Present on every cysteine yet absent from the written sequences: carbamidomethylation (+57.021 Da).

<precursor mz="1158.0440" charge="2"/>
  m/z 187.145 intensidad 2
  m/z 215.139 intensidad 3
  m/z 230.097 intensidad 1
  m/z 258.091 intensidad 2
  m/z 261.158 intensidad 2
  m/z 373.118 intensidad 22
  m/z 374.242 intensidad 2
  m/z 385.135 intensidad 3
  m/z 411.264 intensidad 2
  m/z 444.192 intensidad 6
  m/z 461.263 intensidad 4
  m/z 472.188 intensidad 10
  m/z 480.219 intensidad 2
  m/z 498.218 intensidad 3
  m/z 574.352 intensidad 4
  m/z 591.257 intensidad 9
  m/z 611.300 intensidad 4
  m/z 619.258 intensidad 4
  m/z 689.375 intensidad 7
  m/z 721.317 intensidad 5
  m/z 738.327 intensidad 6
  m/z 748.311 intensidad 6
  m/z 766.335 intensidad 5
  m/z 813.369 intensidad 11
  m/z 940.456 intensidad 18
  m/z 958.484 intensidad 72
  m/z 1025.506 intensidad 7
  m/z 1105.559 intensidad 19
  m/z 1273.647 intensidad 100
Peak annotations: 230.10 [internal-PC-CO], 258.09 [internal-PC], 261.16 [y2], 373.12 [internal-PCD], 385.14 [internal-PGDD], 461.26 [y4], 472.19 [internal-PCDV], 498.22 [internal-PGDDI], 574.35 [y5], 611.30 [internal-PGDDIL], 619.26 [internal-PCDVF], 689.38 [y6], 748.31 [b6], 940.46 [y9-H2O], 958.48 [y9], 1105.56 [y10], 1273.65 [y12]
Putative peptide: EFPCDVFFPAFPGDDILSNK, probability 90%
Mods: only the fixed ones; Molecular formula: C108H151N23O32S; Mass error: +5.1 ppm; Bonds covered: 8 of 19; Measured neutral mass: 2314.073 Da; Order not shown by the fragments: E1-V6, P9-A10, P12-D14, L17-S18, N19-K20

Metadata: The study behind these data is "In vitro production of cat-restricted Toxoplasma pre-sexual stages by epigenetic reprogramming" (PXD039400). The study covers Homo sapiens and Toxoplasma gondii RH. Digest: trypsin. Instrument of acquisition: Q Exactive HF.